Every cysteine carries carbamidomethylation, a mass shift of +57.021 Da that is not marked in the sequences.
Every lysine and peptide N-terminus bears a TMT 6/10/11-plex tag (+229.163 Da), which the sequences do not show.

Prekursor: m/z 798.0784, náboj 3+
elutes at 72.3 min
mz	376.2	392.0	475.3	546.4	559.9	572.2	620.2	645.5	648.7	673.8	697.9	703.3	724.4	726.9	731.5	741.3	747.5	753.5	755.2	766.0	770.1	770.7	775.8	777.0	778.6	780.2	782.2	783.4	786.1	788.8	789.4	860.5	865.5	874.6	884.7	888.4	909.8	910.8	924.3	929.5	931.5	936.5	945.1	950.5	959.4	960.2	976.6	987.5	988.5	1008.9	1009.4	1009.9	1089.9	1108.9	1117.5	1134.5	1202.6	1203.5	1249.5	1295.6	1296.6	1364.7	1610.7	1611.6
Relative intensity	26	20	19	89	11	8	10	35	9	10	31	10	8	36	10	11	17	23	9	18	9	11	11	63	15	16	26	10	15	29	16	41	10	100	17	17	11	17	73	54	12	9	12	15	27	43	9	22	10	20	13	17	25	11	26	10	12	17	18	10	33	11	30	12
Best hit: MVGENQVFDDMDHVAVK (near certain)
Modifications: only the fixed ones
Elemental formula: C98[13C]8H168N24[15N]2O32S2
Theoretical neutral mass: 2391.1968 Da
Precursor mass error: +6.9 ppm
Bond coverage: 10 of 16
Specificity: one end was not made by the enzyme
Ions assigned: [(376.2, "y1"), (475.3, "y2"), (546.4, "y3"), (572.2, "y8²⁺"), (645.5, "y4"), (673.8, "b10-H2O²⁺"), (703.3, "y10²⁺"), (860.5, "a6"), (874.6, "b13²⁺"), (888.4, "b6"), (924.3, "b14²⁺"), (929.5, "y14-H2O²⁺"), (950.5, "b15-H2O²⁺"), (959.4, "b15²⁺"), (987.5, "b7"), (988.5, "b7 M+1"), (1008.9, "b16²⁺"), (1134.5, "b8"), (1249.5, "b9"), (1364.7, "b10"), (1610.7, "b12"), (1611.6, "b12 M+1")]

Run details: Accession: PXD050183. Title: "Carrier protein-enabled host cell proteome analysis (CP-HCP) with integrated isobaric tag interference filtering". Sample species: Escherichia coli. Recorded for this sample: strain: DH5-alpha; material: cell lysate digest; medium: LB broth. Protease for the digest: trypsin. The instrument in this experiment was Orbitrap Fusion; ions were fragmented by CID. Low-resolution MS/MS; allow 0.5 m/z on fragment masses.